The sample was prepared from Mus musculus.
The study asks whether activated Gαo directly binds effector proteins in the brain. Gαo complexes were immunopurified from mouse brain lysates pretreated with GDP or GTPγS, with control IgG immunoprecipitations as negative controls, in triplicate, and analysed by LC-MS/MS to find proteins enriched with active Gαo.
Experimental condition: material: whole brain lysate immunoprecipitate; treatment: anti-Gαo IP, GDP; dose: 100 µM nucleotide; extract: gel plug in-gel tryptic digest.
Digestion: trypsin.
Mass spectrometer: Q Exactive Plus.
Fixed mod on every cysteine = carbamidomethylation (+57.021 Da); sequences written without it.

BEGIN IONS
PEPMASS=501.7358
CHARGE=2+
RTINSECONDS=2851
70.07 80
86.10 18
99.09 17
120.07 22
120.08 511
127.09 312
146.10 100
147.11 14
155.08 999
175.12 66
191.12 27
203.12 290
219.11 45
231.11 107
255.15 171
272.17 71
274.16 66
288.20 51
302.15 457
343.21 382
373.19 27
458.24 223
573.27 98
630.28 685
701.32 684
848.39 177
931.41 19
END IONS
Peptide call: PGFAGDDAPR
Estimated confidence: 0.90
PTMs: none | Formula: C43H63N13O15 | Cleavages seen: 8 of 9 | Neutral mass: 1001.457 Da | Order not shown by the fragments: P1-G2
Interpreted peaks:
- y1+, 175.12
- y2+, 272.17
- y3+, 343.21
- y4+, 458.24
- y5+, 573.27
- y6+, 630.28
- y7+, 701.32
- y8+, 848.39
- b2+, 155.08
- b3+, 302.15
- b4+, 373.19
- y2-NH3+, 255.15
- a2+, 127.09
- a3+, 274.16
- internal-FA-CO, 191.12
- internal-FA, 219.11
- P immonium, 70.07
- F immonium, 120.08